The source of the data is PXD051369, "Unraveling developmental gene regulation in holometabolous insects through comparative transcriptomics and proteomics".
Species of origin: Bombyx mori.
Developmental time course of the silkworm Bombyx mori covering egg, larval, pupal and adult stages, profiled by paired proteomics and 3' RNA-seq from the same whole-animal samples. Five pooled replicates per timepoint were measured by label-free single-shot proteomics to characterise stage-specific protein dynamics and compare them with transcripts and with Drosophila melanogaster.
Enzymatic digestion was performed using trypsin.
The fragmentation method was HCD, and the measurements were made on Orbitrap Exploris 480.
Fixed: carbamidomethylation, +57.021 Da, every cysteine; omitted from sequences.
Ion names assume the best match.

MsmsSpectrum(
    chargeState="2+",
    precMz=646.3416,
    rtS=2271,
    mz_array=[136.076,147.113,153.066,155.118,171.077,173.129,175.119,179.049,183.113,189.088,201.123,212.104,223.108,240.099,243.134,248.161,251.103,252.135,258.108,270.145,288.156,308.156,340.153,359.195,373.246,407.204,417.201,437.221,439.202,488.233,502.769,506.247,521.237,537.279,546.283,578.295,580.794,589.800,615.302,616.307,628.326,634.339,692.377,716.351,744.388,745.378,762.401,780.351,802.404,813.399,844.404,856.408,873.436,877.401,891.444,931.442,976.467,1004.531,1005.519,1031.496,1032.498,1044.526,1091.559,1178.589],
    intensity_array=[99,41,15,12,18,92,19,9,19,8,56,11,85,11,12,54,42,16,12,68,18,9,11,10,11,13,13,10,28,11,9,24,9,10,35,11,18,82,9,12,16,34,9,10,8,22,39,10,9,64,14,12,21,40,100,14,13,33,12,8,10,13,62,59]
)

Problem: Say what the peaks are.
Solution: y1 +K at 147.11 | y2 +T at 248.16 | y4 +EE at 506.25 | y5 +K at 634.34 | y6 +Q at 762.40 | y7 +E at 891.44 | y8 +I at 1004.53 | y8++ at 502.77 | y9 +S at 1091.56 | y9++ at 546.28 | y10 +S at 1178.59 | y10++ at 589.80 | b2 +IS at 201.12 | b3 +S at 288.16 | b9 at 1044.53 | y3-H2O at 359.20 | y4-H2O at 488.23 | y6-H2O at 744.39 | y6-NH3 at 745.38 | y7-H2O at 873.44 | y7-H2O++ at 437.22 | y9-H2O++ at 537.28 | y10-H2O++ at 580.79 | b2-H2O at 183.11 | b3-H2O at 270.15 | a2 at 173.13 | EQ-H2O internal at 240.10 | IE internal at 243.13 | EQ internal at 258.11 | SSIE internal at 417.20

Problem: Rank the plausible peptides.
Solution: ISSIEQKEETK
Estimated confidence: near certain, 99%

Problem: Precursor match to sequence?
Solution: By calculation the m/z is 646.3406, which means an error of +1.5 ppm.